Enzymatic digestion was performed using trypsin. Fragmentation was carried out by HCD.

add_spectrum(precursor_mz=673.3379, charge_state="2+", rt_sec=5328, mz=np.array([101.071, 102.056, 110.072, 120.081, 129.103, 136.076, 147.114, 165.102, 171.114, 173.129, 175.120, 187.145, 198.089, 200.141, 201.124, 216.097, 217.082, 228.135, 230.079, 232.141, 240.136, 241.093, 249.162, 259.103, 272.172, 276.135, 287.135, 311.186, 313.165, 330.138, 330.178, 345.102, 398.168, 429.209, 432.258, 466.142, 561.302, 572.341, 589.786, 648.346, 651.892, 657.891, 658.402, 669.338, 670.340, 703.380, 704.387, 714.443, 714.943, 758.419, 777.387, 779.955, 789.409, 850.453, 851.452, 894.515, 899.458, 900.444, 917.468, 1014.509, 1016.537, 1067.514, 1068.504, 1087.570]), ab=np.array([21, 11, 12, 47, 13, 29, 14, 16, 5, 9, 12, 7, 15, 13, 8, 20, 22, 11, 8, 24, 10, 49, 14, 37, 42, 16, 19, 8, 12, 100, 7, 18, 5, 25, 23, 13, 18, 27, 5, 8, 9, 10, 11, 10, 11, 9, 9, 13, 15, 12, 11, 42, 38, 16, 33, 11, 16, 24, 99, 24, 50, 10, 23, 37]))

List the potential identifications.
[+43.0058]-SQAVQDLESLGR
Chance of being right: 0.99

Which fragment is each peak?
- imm Q, 101.071
- imm E, 102.056
- internal AV, 171.114
- internal SL-CO, 173.129
- y1, 175.120
- internal VQ-CO, 200.141
- internal SL, 201.124
- internal ES, 217.082
- internal VQ, 228.135
- y2, 232.141
- b2-H2O, 241.093
- b2, 259.103
- b3, 330.138
- b4, 429.209
- y4, 432.258
- y5, 561.302
- y7, 789.409
- y8-H2O, 899.458
- y8-NH3, 900.444
- y8, 917.468
- y9, 1016.537
- y10, 1087.570

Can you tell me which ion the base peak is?
The ion b3 accounts for m/z 330.138: the first 3 residues (SQA), charge 1+.

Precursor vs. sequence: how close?
A theoretical m/z of 673.3390 puts the error at -1.6 ppm.

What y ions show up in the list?
y1, y2, y4, y5, y7, y8, y9 and y10.